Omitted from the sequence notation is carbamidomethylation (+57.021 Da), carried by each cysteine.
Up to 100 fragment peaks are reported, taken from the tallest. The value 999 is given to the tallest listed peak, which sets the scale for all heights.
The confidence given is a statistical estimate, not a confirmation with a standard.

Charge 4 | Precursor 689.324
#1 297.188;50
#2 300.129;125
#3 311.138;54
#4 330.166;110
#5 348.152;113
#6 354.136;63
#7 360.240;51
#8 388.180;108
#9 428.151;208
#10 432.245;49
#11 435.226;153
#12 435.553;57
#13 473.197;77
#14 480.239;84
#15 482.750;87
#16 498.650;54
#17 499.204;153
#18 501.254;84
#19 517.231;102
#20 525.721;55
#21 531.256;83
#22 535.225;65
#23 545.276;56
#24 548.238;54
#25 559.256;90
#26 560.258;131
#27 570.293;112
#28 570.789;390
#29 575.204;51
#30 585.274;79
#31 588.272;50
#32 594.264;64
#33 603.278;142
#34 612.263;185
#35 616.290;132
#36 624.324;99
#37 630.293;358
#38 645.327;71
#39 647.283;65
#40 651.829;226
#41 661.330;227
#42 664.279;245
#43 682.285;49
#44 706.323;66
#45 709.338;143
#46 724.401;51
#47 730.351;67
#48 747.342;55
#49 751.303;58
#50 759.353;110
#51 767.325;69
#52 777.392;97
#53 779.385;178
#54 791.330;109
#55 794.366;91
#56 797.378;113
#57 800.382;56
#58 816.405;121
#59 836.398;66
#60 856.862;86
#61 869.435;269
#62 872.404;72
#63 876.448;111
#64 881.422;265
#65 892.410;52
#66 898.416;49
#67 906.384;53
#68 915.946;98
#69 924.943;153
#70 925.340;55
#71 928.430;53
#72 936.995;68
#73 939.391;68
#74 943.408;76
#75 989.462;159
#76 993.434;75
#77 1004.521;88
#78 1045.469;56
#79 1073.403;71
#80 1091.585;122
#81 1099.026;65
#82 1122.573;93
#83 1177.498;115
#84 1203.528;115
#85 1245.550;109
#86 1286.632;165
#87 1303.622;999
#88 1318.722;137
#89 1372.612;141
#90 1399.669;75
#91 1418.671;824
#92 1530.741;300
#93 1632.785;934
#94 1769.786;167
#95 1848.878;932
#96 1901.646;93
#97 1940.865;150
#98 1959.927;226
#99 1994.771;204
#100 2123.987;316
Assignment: IEGAGMAFESETIDYGTIAHN(deam)ADGKR
Chance of being right: 85%
Runners-up: none of these (confidence 15%)
Modified residues: deamidation on N21; Molecular formula: C117H180N32O43S; Calculated monoisotopic mass: 2753.2603 Da; Bonds covered: 12 of 25; Species: Flavobacterium johnsoniae; Order not fixed by the main ion series: I1-M6, T12-I13, G16-I18, A19-H20, N21-D23, G24-R26
Labelled peaks:
330.166,int TID
360.240,y(3)
435.226,y(12)^3
482.750,y(9)-18^2
559.256,b(6)
570.789,y(11)^2
630.293,b(7)
661.330,y(6)
759.353,b(8)-18
869.435,y(8)
872.404,y(16)-18^2
881.422,y(16)^2
915.946,y(17)-18^2
924.943,y(17)^2
989.462,y(18)^2
993.434,b(10)
1122.573,y(11)-18
1286.632,y(12)-17
1303.622,y(12)
1418.671,y(13)
1632.785,y(15)
1848.878,y(17)
1959.927,y(18)-18

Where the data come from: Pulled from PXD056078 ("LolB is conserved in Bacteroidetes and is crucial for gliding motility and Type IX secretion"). Species: Flavobacterium johnsoniae. Digestion protease: trypsin. The instrument used was timsTOF Pro.